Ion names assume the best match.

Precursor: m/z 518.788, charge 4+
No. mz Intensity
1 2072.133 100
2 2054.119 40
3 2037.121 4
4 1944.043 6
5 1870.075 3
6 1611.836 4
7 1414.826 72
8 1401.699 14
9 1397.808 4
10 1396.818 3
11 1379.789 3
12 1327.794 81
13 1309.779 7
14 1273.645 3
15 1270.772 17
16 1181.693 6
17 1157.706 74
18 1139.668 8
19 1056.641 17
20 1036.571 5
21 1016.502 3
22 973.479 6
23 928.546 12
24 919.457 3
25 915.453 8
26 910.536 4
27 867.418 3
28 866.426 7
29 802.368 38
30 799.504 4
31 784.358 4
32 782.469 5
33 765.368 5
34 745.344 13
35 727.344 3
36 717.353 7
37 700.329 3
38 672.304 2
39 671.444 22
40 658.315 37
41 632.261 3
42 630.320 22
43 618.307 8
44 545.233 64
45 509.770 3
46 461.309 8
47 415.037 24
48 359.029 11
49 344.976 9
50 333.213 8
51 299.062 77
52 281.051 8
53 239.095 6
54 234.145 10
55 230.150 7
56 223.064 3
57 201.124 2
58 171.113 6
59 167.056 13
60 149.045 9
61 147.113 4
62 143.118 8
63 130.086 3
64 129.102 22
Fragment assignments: 129.102: y1-H2O+, 130.086: y1-NH3+, 143.118: int(GI-CO), 147.113: y1+, 171.113: int(GI), 201.124: int(LS), 230.150: int(TK), 234.145: y2+, 333.213: y3+, 461.309: y4+, 545.233: b5+, 630.320: a6+, 658.315: b6+, 671.444: y6+, 717.353: a7+, 727.344: b7-H2O+, 745.344: b7+, 782.469: y7-NH3+, 784.358: b8-H2O+, 799.504: y7+, 802.368: b8+, 910.536: y8-H2O+, 915.453: b9+, 928.546: y8+, 1016.502: b10+, 1036.571: precursor++, 1056.641: y9+, 1270.772: y11+, 1273.645: b12+, 1309.779: y12-H2O+, 1327.794: y12+, 1396.818: y13-H2O+, 1397.808: y13-NH3+, 1401.699: b13+, 1414.826: y13+, 1611.836: b15+, 1870.075: y17+, 2072.133: precursor+
Peptide: SDRADLSGITKEQPLKVSK
Match confidence: very strong, 99%
Mods: none; Molecular formula: C88H154N26O31; Theoretical neutral mass: 2071.1273 Da; Explained intensity: 65%; Bond coverage: 14 of 18; Source protein: Alpha-1-antiproteinase (SERPINA1, P34955); Protein positions: 335-353; Taxon: Bos taurus; Observed mass: 2071.123 Da; Residues the ladder does not order: S1-D2, R3-D5, P14-L15

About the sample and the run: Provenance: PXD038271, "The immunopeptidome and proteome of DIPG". Organism of origin: Homo sapiens. Cell pellets lysed in IGEPAL buffer; serial immunoaffinity capture (BB7.2 then W6/32); acid elution, 5 kDa filter, C18 desalting, iRT spike; nanoLC-MS/MS on Q Exactive Plus, DDA, HCD. These peptides were analyzed without prior protease digestion.